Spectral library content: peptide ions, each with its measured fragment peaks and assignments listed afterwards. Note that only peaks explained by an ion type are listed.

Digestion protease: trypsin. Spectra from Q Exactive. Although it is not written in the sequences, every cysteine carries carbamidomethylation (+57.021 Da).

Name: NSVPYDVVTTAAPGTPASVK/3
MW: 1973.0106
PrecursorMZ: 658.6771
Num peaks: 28
155.08 4 int PG
173.09 4 int TA
174.09 8 a2
184.07 7 b2-H2O
202.08 22 b2
256.13 10 int PGT
273.16 5 a3
283.14 29 b3-H2O
301.15 40 b3
355.20 4 int PASV
369.71 6 y8-H2O++
376.15 27 int PYD
378.72 26 y8++
424.22 4 int PGTPA
447.23 7 int SVPY
475.22 27 int VPYD
501.31 28 y5
574.29 17 int PYDVV
602.36 4 y6
675.34 5 int PYDVVT
738.42 9 y8-H2O
756.43 100 y8
775.37 6 b7
827.47 22 y9
898.50 11 y10
999.55 8 y11
1100.60 13 y12
1199.67 4 y13
Certainty: very strong

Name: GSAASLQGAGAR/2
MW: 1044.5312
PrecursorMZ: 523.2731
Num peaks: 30
86.10 15 immonium L/I
115.09 5 int AA-CO
117.07 5 a2
143.08 6 int AA
145.06 13 b2
159.08 7 int SA
173.13 6 int SL-CO
175.12 24 y1
198.09 74 b3-H2O
201.12 6 int SL
216.10 43 b3
230.12 8 int SAA
259.14 13 a4
269.13 6 b4-H2O
287.14 14 b4
303.18 14 y3
336.69 5 y7++
356.16 9 b5-H2O
374.17 7 b5
374.22 7 y4
431.24 73 y5
469.24 7 b6-H2O
542.27 11 y6-NH3
559.30 72 y6
672.38 47 y7
741.41 5 y8-H2O
742.39 6 y8-NH3
759.42 100 y8
830.45 34 y9
901.49 8 y10
Certainty: very strong

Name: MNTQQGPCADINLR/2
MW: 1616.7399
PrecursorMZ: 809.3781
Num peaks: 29
175.12 14 y1
198.09 3 int NT-H2O
212.10 5 int TQ-H2O
216.10 3 int NT
229.07 3 b2-NH3
230.11 13 int TQ
246.09 27 b2
257.13 3 int QQ
288.20 5 y2
329.13 9 b3-H2O
347.14 13 b3
358.17 6 int TQQ
402.25 12 y3
457.19 6 b4-H2O
475.20 7 b4
515.33 21 y4
563.28 6 y10-H2O++
586.24 3 b5-NH3
603.26 6 b5
627.31 8 y11-H2O++
630.36 12 y5
677.84 6 y12-H2O++
701.40 12 y6
958.48 38 y8
1015.50 100 y9
1126.55 19 y10-NH3
1143.56 35 y10
1271.63 9 y11
1372.67 8 y12
Certainty: very strong

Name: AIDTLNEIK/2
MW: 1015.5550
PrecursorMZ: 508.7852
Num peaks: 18
84.08 12 immonium K-NH3
86.10 62 immonium L/I
129.10 8 y1-H2O
130.09 4 y1-NH3
147.11 8 y1
157.13 100 a2
185.13 24 b2
201.12 3 int ID-CO
217.08 4 int DT
229.12 3 int ID
244.09 4 int NE
260.20 6 y2
300.16 4 b3
357.18 4 int LNE
616.37 4 y5
717.42 9 y6
814.44 5 y7-H2O
832.45 42 y7
Certainty: very strong

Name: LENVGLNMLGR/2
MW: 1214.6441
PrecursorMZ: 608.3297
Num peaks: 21
86.10 47 immonium L/I
87.06 8 immonium N
102.06 4 immonium E
175.12 6 y1
186.12 23 int NV-CO
214.12 9 int NV
215.14 35 a2
232.14 10 y2
243.14 35 b2
244.09 7 int EN
345.23 6 y3
357.18 34 b3
476.27 5 y4
590.31 19 y5
703.40 13 y6
760.42 100 y7
859.49 19 y8
956.50 6 y9-NH3
973.53 44 y9
1085.54 4 y10-NH3
1102.58 6 y10
Certainty: very strong

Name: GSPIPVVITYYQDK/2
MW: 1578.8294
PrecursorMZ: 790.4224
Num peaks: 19
136.08 32 immonium Y
169.13 18 int PV-CO
183.15 47 int PI-CO
197.13 19 int PV
211.14 11 int PI
224.10 46 b3-H2O
242.11 39 b3
296.20 16 int PVV
327.20 18 a4
355.20 11 b4
409.28 8 int IPVV
553.26 9 y4
613.33 16 y10++
716.33 10 y5
817.38 19 y6
930.46 22 y7
1029.53 30 y8
1128.60 7 y9
1225.65 100 y10
Certainty: very strong